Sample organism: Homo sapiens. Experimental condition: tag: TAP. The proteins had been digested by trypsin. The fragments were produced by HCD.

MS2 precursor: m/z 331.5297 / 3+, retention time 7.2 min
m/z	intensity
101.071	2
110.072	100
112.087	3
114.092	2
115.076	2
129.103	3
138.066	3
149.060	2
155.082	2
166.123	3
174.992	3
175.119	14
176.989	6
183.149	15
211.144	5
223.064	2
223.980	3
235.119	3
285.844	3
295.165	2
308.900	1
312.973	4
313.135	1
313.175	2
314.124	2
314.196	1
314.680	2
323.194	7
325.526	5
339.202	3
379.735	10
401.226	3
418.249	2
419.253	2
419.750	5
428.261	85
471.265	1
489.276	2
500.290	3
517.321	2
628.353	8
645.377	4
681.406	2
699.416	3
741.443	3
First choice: HPIQVSRR - 99%
Mods: none
Calculated mass: 991.5675 Da
Precursor error: -0.3 ppm
Matched intensity: 86%
Bonds covered: 6 of 7
Neutral mass: 991.567 Da
Residues the ladder does not order: S6-R7
Fragment assignments: imm(H) at 110.072, y7^2 at 428.261, internal PI-28 at 183.149, y1 at 175.119, y6^2 at 379.735, y5-17 at 628.353, y5^2 at 323.194, y7-17^2 at 419.750, precursor-18^3 at 325.526, internal PI at 211.144, y5 at 645.377, internal PIQ at 339.202, y4-17 at 500.290, b2 at 235.119, y7^3 at 285.844, imm(R-17) at 112.087, y3-17 at 401.226, y6-17 at 741.443, internal PIQVSR at 681.406, y7-18^2 at 419.253, y3 at 418.249, y4 at 517.321, imm(Q) at 101.071, y5-17^2 at 314.680, internal QVSR at 471.265, y2-17 at 314.196